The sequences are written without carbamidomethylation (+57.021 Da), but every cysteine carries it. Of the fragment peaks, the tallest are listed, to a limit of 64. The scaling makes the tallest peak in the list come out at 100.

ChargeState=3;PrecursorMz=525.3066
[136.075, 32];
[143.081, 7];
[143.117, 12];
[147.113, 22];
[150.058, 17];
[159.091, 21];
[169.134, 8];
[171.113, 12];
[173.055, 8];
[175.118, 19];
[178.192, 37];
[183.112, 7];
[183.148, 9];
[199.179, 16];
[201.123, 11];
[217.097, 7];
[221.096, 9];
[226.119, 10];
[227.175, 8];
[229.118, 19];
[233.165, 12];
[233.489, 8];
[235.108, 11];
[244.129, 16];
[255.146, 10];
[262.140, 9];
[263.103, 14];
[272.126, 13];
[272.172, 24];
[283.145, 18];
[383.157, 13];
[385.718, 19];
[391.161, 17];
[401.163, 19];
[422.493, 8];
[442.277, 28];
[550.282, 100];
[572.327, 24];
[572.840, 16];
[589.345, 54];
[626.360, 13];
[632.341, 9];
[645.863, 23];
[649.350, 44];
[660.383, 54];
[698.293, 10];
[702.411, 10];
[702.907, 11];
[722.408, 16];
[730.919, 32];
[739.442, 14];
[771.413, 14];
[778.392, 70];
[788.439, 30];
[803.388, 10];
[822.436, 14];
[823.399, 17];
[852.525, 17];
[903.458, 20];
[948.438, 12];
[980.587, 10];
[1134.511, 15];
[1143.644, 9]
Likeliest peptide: LGLFYQLLHKVDK
How sure: 99%
Modifications: none; Matched intensity: 23%; Bond coverage: 10 of 12; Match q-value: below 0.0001; Protein match: 2-hydroxyacyl-CoA lyase 2 (ILVBL, A1L0T0); Position in protein: 36-48; Measured neutral mass: 1572.898 Da; Residues whose order the peaks leave open: H9-V11
Fragment matches:
immonium Y 136.075
a2 143.117
y1 147.113
b2 171.113
y2-H2O 244.129
y2 262.140
y9^2 572.327
y5 626.360
y10^2 645.863
y11^2 702.411
y11^2 M+1 702.907
y6-NH3 722.408
y12^2 730.919
y6 739.442
y7 852.525
y8 980.587
y9 1143.644
Apparently also in the isolation window: DGVEVPFMR [z=2] - b2 173.055, y1 175.118, b4 401.163, y4 550.282, y5 649.350, y6 778.392

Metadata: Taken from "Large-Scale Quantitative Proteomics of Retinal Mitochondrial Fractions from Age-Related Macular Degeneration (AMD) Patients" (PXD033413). The sample derives from Homo sapiens. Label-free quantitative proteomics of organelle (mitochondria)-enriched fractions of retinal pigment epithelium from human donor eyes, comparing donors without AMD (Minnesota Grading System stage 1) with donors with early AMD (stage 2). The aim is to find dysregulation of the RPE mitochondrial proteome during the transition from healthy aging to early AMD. Conditions of this sample: material: retinal pigment epithelium, organelle-enriched fraction; clinical group: early AMD (Minnesota Grading System stage 2). Digestion enzyme: trypsin. Instrument: Orbitrap Fusion Lumos.